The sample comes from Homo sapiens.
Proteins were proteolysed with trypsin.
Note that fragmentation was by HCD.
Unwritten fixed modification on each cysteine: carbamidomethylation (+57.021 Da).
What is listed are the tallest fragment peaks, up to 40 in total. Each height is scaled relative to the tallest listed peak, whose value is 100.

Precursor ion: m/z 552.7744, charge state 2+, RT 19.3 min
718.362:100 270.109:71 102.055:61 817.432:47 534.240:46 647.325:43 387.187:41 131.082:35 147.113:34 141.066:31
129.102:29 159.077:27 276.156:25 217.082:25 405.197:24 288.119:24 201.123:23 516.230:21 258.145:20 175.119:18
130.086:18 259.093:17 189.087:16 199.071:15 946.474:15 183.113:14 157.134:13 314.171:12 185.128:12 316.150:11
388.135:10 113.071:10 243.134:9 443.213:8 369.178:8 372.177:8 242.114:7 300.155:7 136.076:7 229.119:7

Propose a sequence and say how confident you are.
ASEVAIEEEK
How sure: 99%
Other possibilities: -

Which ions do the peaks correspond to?
102.055 → Imm-E
129.102 → y1-H2O
130.086 → y1-NH3
131.082 → a2
141.066 → b2-H2O
147.113 → y1
157.134 → AI-CO internal
159.077 → b2
185.128 → AI internal
189.087 → SE-CO internal
199.071 → SE-H2O internal
201.123 → EV-CO internal
217.082 → SE internal
229.119 → EV internal
243.134 → IE internal
258.145 → y2-H2O
259.093 → EE internal
270.109 → b3-H2O
276.156 → y2
288.119 → b3
300.155 → EVA internal
314.171 → AIE internal
316.150 → SEV internal
369.178 → b4-H2O
372.177 → IEE internal
387.187 → b4
388.135 → EEE internal
405.197 → y3
443.213 → AIEE internal
516.230 → y4-H2O
534.240 → y4
647.325 → y5
718.362 → y6
817.432 → y7
946.474 → y8